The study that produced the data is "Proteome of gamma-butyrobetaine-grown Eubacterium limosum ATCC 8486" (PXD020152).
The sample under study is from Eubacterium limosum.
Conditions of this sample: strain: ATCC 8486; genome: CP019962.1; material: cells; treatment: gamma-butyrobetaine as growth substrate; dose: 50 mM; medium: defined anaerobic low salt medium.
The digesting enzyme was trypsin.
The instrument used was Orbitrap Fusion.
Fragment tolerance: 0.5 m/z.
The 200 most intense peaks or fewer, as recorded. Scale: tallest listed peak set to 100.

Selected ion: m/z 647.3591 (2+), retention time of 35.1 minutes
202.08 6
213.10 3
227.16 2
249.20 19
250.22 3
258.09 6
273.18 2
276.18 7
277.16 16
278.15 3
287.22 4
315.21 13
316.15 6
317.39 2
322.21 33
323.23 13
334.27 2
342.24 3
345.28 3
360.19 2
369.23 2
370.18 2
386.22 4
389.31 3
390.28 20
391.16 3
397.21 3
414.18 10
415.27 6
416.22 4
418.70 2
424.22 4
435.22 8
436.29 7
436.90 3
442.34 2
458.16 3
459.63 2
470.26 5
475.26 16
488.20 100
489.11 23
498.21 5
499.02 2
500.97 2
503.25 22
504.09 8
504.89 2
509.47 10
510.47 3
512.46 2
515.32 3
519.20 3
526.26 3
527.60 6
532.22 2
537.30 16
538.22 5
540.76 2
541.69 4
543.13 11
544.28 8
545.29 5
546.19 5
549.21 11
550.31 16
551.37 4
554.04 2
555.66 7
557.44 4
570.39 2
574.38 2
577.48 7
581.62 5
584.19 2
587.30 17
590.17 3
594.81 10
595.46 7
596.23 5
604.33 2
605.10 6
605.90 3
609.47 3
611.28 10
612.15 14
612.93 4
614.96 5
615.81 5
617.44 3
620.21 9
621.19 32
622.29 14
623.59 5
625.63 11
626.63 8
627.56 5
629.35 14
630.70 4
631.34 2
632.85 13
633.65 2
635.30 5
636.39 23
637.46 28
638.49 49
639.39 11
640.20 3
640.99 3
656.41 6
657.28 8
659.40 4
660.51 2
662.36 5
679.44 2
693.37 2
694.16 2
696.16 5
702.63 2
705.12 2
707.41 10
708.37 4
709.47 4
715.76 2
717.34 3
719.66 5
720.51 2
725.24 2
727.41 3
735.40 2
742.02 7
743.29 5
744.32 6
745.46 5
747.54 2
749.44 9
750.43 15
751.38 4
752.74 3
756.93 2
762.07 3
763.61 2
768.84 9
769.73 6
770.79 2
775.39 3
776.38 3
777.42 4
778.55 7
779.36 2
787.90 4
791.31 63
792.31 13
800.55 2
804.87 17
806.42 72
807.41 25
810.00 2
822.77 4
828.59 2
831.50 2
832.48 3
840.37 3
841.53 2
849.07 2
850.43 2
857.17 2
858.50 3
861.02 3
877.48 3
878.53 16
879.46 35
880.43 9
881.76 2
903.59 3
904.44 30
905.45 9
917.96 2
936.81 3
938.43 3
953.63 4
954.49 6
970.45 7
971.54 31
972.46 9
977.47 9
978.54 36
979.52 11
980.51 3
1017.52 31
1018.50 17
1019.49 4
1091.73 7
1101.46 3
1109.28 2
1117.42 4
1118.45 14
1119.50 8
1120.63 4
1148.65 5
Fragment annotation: y2+ = 276.18 | y3+ = 391.16 | y4+ = 488.20 | y5+ = 587.30 | y7+ = 791.31 | y8+ = 904.44 | y9+ = 1017.52 | y9++ = 509.47 | b2+ = 277.16 | b3+ = 390.28 | b4+ = 503.25 | b6+ = 707.41 | b7+ = 806.42 | b8+ = 903.59 | y2-H2O+ = 258.09 | a2+ = 249.20 | a4+ = 475.26 | precursor-H2O++ = 638.49 | y4+ iso1 = 489.11 | b4+ iso1 = 504.09 | b6+ iso1 = 708.37 | y7+ iso1 = 792.31 | b7+ iso1 = 807.41 | y8+ iso1 = 905.45
First choice: YIILFGVPDEK (firm)
Modifications: none
Chemical formula: C63H96N12O17
Theoretical neutral mass: 1292.7016 Da
Matched intensity: 35%
Bonds covered: 7 of 10
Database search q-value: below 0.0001
Stretches of unproven order: Y1-I2, F5-G6, E10-K11